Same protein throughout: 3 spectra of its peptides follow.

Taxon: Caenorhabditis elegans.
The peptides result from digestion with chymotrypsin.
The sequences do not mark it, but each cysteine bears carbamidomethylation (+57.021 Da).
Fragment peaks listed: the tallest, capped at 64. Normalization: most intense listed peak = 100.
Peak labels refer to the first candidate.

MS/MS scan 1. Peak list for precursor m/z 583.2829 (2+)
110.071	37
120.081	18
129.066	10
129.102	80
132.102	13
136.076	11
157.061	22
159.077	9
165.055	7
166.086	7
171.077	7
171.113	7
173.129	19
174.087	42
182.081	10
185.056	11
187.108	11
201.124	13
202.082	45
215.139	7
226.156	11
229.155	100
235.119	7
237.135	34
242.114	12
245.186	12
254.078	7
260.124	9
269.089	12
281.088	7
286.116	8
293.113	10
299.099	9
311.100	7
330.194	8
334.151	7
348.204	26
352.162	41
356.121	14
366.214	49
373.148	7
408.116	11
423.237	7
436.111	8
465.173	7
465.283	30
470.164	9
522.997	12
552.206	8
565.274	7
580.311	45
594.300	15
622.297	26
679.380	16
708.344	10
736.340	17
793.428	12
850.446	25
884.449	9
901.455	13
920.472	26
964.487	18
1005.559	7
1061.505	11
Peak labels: 132.102 is y1 +L | 229.155 is y2 +P | 366.214 is y3 +H | 465.283 is y4 +V | 580.311 is y5 +D | 679.380 is y6 +V | 793.428 is y7 +N | 850.446 is y8 +G | 964.487 is y9 +N | 202.082 is b2 +NS | 373.148 is b4 +NG | 348.204 is y3-H2O | 185.056 is b2-NH3 | 299.099 is b3-NH3 | 356.121 is b4-NH3 | 470.164 is b5-NH3 | 174.087 is a2 | 235.119 is internal HP | 237.135 is internal VH | 286.116 is internal NGN | 352.162 is internal DVH | 110.071 is Imm-H
Best hit: NSNGNVDVHPL (very high, 99%)

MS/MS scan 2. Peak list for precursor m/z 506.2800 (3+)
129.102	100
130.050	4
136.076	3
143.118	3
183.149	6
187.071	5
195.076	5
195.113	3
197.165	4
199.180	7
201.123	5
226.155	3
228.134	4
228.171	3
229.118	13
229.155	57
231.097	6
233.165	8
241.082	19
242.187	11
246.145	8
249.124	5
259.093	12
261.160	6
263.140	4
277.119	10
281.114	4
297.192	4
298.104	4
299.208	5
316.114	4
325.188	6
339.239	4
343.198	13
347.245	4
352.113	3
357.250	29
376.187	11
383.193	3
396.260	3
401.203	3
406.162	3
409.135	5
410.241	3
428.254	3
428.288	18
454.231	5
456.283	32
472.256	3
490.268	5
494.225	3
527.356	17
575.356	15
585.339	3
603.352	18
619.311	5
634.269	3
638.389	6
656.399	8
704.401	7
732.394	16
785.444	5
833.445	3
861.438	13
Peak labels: 229.155 is y2 +PL | 357.250 is y3 +K | 527.356 is y5 +GL | 656.399 is y6 +E | 785.444 is y7 +E | 228.171 is b2 +KV | 343.198 is b3 +D | 456.283 is b4 +I | 603.352 is b5 +F | 732.394 is b6 +E | 861.438 is b7 +E | 339.239 is y3-H2O | 638.389 is y6-H2O | 325.188 is b3-H2O | 585.339 is b5-H2O | 428.288 is a4 | 575.356 is a5 | 704.401 is a6 | 833.445 is a7 | 298.104 is internal EEG-H2O | 299.208 is internal GLK | 316.114 is internal EEG | 376.187 is internal DIF | 396.260 is internal GLKP | 406.162 is internal FEE | 428.254 is internal EGLK
Best hit: KVDIFEEEGLKPL (very high, 99%)

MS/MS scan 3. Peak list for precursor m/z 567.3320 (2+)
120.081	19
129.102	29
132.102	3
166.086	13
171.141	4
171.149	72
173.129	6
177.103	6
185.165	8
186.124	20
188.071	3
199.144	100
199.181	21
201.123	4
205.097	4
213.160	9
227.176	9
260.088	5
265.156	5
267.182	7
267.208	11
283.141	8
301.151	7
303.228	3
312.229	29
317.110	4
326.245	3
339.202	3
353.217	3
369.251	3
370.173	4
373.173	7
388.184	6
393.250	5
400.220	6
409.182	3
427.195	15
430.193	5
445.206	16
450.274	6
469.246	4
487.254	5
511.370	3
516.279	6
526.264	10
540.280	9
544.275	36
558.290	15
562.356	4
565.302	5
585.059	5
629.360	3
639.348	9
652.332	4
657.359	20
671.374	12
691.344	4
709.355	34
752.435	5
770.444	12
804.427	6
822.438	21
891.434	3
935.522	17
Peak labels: 166.086 is y1 +F | 265.156 is y2 +V | 393.250 is y3 +K | 450.274 is y4 +G | 565.302 is y5 +D | 652.332 is y6 +S | 709.355 is y7 +G | 822.438 is y8 +L | 935.522 is y9 +I | 199.144 is b2 +VV | 312.229 is b3 +I | 691.344 is y7-H2O | 804.427 is y8-H2O | 171.149 is a2 | 185.165 is internal VI-CO | 186.124 is internal GK | 199.181 is internal IL-CO | 213.160 is internal VI | 227.176 is internal IL | 260.088 is internal GSD | 301.151 is internal DGK | 317.110 is internal GSDG | 326.245 is internal VIL | 373.173 is internal LGSD | 388.184 is internal SDGK | 400.220 is internal DGKV | 120.081 is Imm-F
Best hit: VVILGSDGKVF (very high, 99%)

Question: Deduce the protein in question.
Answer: Regulator of chromosome condensation (ran-3, Q18211).

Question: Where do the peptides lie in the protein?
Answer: KVDIFEEEGLKPL (176-188), NSNGNVDVHPL (273-283), VVILGSDGKVF (446-456).

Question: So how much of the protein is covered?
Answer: 6% coverage, from 35 of 569 residues.